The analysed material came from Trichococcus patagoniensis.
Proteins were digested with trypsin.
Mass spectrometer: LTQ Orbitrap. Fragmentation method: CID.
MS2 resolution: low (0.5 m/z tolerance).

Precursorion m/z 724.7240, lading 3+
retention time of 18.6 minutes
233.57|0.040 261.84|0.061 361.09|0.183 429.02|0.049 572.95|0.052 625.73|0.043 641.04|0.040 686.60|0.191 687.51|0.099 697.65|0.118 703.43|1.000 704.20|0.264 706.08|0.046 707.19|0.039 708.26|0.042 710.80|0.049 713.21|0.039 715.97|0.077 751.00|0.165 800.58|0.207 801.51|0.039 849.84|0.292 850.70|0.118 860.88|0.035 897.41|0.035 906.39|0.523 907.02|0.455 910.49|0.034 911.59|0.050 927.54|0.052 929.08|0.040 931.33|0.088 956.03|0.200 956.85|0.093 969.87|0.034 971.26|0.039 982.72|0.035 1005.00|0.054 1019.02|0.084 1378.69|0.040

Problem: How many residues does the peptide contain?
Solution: It has 20 residues.

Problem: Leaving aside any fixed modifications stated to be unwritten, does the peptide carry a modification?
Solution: Yes. To report: oxidation on M1.

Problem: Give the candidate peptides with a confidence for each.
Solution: M[+15.9949]NVLVVKGNNRPAEEAISSK (confident)

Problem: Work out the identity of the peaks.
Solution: b2 at 261.84, b3 at 361.09, y13++ at 686.60, y14++ at 751.00, y15++ at 800.58, y16++ at 849.84, b16-H2O++ at 860.88, y17-H2O++ at 897.41, y17++ at 906.39, y9 at 931.33, y18++ at 956.03, b18++ at 969.87, b9 at 971.26

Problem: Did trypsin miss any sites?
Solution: 1 left uncut: after K7.

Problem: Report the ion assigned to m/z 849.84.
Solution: The peak at m/z 849.84 is y16++: the last 16 residues (VVKGNNRPAEEAISSK), charge 2+.